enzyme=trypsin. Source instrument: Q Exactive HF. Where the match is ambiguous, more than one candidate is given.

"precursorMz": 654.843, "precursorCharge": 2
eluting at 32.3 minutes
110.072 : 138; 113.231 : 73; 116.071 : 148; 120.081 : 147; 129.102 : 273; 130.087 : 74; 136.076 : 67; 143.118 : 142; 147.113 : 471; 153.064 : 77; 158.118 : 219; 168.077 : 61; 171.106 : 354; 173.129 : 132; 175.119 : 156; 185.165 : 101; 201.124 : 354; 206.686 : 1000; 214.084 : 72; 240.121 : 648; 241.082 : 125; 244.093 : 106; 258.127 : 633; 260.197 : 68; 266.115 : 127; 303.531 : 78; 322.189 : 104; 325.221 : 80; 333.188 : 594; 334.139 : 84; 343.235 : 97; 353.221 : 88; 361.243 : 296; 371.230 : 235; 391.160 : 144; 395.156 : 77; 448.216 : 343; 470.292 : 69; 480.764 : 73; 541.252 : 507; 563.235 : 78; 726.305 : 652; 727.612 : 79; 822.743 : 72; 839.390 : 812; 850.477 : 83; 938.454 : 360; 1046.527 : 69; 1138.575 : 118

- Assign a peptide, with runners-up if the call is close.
  VASLVIYDDTGR
P(correct): 0.99
Other contenders: none

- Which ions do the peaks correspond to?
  {"136.076": "Y immonium", "143.118": "a2", "175.119": "y1", "333.188": "y3", "343.235": "a4", "353.221": "b4-18", "371.230": "b4", "448.216": "y4", "726.305": "y6", "839.390": "y7", "938.454": "y8", "1138.575": "y10"}

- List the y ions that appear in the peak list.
  y1, y3, y4, y6, y7, y8 and y10.